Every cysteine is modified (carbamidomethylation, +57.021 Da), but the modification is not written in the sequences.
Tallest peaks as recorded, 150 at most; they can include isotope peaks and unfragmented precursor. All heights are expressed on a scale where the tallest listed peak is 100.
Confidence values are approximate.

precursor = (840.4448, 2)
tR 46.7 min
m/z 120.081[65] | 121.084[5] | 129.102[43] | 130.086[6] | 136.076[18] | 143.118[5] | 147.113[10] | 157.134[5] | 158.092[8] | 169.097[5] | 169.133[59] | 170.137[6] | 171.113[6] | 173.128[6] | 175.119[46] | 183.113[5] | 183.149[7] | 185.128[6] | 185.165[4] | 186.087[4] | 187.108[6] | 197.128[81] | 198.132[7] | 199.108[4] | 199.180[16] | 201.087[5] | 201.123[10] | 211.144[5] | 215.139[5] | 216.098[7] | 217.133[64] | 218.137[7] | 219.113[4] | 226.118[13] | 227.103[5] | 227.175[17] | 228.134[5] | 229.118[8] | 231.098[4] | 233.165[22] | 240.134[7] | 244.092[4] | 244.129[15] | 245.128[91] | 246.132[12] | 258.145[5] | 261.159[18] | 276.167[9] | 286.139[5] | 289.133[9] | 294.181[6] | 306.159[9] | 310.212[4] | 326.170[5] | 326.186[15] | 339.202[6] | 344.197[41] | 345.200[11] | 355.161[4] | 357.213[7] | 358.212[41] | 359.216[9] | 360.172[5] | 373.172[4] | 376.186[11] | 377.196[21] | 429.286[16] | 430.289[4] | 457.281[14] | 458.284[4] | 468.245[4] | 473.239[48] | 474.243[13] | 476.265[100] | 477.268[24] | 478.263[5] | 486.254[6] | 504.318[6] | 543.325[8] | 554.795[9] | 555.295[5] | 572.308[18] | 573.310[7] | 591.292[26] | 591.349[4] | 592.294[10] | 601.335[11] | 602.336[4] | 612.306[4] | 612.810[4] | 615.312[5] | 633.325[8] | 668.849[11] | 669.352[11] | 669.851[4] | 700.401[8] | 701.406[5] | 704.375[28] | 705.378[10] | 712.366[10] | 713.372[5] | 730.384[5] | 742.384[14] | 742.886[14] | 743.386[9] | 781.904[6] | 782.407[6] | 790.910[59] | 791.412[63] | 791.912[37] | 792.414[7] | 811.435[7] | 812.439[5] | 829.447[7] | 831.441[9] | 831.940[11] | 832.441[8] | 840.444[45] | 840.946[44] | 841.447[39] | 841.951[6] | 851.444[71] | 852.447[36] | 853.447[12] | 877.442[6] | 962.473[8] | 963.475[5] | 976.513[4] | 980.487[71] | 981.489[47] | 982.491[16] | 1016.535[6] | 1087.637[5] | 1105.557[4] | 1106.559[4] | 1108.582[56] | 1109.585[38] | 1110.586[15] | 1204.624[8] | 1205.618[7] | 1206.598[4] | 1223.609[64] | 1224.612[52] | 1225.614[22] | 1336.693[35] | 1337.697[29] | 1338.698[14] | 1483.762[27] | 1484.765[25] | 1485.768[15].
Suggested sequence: VPFLDKEFIDVAMR
Certainty: 99%
Modified residues: none | Calculated mass: 1678.8753 Da | Backbone bonds with an ion: 13 of 13 | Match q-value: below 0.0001 | Order not shown by the fragments: none
Assignments: y(4) at 476.265, internal-PF at 245.128, b(2) at 197.128, y(7) at 851.444, y(8) at 980.487, immonium F at 120.081, internal-PF-28 at 217.133, y(10) at 1223.609, y(13)^2 M+1 at 791.412, y(13)^2 at 790.910, a(2) at 169.133, y(9) at 1108.582, y(10) M+1 at 1224.612, internal-PFLD at 473.239, y(8) M+1 at 981.489, y(1) at 175.119, precursor^2 at 840.444, precursor^2 M+1 at 840.946, internal-PFL at 358.212, b(3) at 344.197, precursor^2 M+2 at 841.447, y(9) M+1 at 1109.585, y(13)^2 M+2 at 791.912, y(7) M+1 at 852.447, y(11) at 1336.693, y(11) M+1 at 1337.697, y(6) at 704.375, y(12) at 1483.762, y(5) at 591.292, y(12) M+1 at 1484.765, y(4) M+1 at 477.268, y(10) M+2 at 1225.614, internal-FL-28 at 233.165, y(3) at 377.196, internal-FL at 261.159, b(5) at 572.308, a(4) at 429.286, y(8) M+2 at 982.491, y(12) M+2 at 1485.768, b(3)-18 at 326.186, internal-DK at 244.129, y(9) M+2 at 1110.586, b(4) at 457.281, y(12)^2 M+1 at 742.886, y(11) M+2 at 1338.698, y(12)^2 at 742.384, internal-PFLD M+1 at 474.243, internal-PF M+1 at 246.132, y(7) M+2 at 853.447, internal-FLD at 376.186, y(11)^2 M+1 at 669.352, precursor-18^2 M+1 at 831.940, b(3) M+1 at 345.200, y(11)^2 at 668.849, internal-PFLDK at 601.335, internal-LD-28 at 201.123, y(5) M+1 at 592.294, y(6) M+1 at 705.378, internal-PFL M+1 at 359.216, y(12)^2 M+2 at 743.386, y(2)-17 at 289.133, precursor-18^2 at 831.441, y(9)^2 at 554.795, y(2) at 306.159, precursor-18^2 M+2 at 832.441, y(1)-17 at 158.092, internal-LD at 229.118, y(8)-18 at 962.473, b(10) at 1204.624, b(6) at 700.401, internal-PF-28 M+1 at 218.137, internal-KE-18 at 240.134, b(5) M+1 at 573.310, b(2) M+1 at 198.132, b(10) M+1 at 1205.618, b(7)-18 at 811.435, b(7) at 829.447, internal-LDK at 357.213, y(13)^2 M+3 at 792.414, y(13)-18^2 M+1 at 782.407, y(13)-18^2 at 781.904, a(2) M+1 at 170.137, internal-LDKE at 486.254, precursor^2 M+3 at 841.951, internal-VA at 171.113, internal-DVA at 286.139, internal-KE at 258.145, y(3)-17 at 360.172, immonium F M+1 at 121.084, y(9)^2 M+1 at 555.295, y(8)-18 M+1 at 963.475, b(7)-18 M+1 at 812.439, internal-VA-28 at 143.118, b(6) M+1 at 701.406, a(4) M+1 at 430.289, internal-DKE at 373.172, y(10)^2 M+1 at 612.810, b(8) at 976.513, y(11)^2 M+2 at 669.851, y(10)^2 at 612.306, internal-PFLDK M+1 at 602.336, b(4) M+1 at 458.284, internal-DKE-18 at 355.161

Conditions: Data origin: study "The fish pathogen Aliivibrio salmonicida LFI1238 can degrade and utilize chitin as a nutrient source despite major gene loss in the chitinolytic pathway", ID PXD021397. Sample origin: Aliivibrio salmonicida LFI1238. Sample conditions: strain: LFI1238; medium: minimal medium with 1% beta-chitin as sole carbon source; time: mid-exponential phase. enzyme=trypsin. The mass spectrometer used was Q Exactive, with HCD as the fragmentation method.